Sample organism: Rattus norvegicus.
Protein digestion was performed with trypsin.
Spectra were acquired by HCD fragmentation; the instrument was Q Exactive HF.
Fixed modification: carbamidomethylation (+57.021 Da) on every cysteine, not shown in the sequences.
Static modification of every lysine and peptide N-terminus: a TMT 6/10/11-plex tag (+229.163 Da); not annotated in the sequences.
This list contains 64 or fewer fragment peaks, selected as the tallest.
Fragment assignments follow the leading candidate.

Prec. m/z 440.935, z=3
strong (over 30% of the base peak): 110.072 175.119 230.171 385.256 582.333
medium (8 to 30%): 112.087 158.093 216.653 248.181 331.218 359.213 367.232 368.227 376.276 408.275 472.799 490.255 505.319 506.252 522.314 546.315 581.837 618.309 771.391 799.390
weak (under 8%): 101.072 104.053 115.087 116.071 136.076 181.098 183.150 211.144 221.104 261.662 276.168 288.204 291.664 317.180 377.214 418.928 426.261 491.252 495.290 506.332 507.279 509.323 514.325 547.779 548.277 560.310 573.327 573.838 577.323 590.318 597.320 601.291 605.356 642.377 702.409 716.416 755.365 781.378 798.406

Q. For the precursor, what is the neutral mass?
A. 1319.783 Da. Working: subtract the proton mass 1.00728 from the m/z, then multiply by 3.

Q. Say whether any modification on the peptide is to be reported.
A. The answer is no.

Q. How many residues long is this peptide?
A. It contains 7 residues.

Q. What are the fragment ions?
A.
175.119 y1 +R
276.168 y2 +T
377.214 y3 +T
506.252 y4 +E
408.275 b3^2+ +KLD
472.799 b4^2+ +E
573.838 b6^2+ +TT
158.093 y1-17
112.087 immonium R-17
230.171 whole tag

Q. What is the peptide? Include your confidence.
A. KLDETTR (secure)

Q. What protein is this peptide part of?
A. Bromodomain containing 7 (Brd7, A0A0G2JTM7), residues 546 to 552; number of other genes with the same peptide: 1.